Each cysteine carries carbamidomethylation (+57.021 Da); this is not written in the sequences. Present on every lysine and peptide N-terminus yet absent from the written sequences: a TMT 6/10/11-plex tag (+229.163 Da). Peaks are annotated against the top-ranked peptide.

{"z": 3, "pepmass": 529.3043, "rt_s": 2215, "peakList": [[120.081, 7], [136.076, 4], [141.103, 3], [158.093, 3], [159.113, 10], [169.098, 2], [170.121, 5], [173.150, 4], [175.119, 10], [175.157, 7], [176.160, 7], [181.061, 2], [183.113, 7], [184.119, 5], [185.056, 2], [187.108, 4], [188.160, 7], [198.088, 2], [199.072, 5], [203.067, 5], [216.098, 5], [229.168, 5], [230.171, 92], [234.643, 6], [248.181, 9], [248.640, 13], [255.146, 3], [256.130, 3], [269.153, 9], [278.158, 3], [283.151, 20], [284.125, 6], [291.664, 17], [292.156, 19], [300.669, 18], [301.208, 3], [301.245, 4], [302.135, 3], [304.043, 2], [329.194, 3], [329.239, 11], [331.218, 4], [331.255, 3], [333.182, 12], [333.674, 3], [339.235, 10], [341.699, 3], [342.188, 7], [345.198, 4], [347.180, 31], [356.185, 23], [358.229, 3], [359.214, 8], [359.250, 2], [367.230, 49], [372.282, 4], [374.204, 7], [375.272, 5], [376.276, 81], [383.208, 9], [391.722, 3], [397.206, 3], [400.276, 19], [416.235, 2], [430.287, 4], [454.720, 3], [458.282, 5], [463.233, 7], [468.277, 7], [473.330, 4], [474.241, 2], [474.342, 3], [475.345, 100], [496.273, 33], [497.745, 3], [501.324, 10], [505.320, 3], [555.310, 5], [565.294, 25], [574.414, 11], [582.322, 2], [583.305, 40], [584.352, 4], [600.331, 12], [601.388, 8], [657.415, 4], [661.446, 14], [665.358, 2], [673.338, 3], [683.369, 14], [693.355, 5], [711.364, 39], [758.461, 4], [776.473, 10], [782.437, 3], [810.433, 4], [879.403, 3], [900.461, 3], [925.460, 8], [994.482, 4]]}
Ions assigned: {"y1": 376.276, "y2": 475.345, "y3": 574.414, "y4": 661.446, "y5": 776.473, "b1": 367.230, "b1^2": 184.119, "b2": 496.273, "b2^2": 248.640, "b3": 583.305, "b3^2": 292.156, "b4": 711.364, "b4^2": 356.185, "b5": 810.433, "b6": 925.460, "b6^2": 463.233, "y1-NH3": 359.250, "y5-H2O": 758.461, "b3-H2O": 565.294, "b3-H2O^2": 283.151, "b4-H2O": 693.355, "b4-H2O^2": 347.180, "b5-NH3^2": 397.206, "b6-NH3^2": 454.720, "b7-H2O": 994.482, "b7-H2O^2": 497.745, "a1": 339.235, "a2": 468.277, "a3": 555.310, "a4": 683.369, "a5": 782.437, "internal-SV-CO": 159.113, "internal-SV-H2O": 169.098, "internal-DS-H2O": 185.056, "internal-SV": 187.108, "internal-SQ-H2O": 198.088, "internal-DS": 203.067, "internal-SQ": 216.098, "internal-VDS-H2O": 284.125, "internal-VDS": 302.135, "tag ion": 230.171}
Best candidate: HESQVDSVVK [0.99]
Calculated monoisotopic mass: 1584.8877 Da; Matched intensity: 69%; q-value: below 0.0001; From protein: Receptor expression-enhancing protein 5 (Reep5, Q60870); Position in protein: 144-153; Protein's organism: Mus musculus; Order not fixed by the main ion series: none

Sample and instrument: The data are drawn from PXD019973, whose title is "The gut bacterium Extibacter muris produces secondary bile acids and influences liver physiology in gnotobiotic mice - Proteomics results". Organism of origin: Mus musculus. Sample details: material: liver. Protease: trypsin. The mass spectrometer was Q Exactive HF.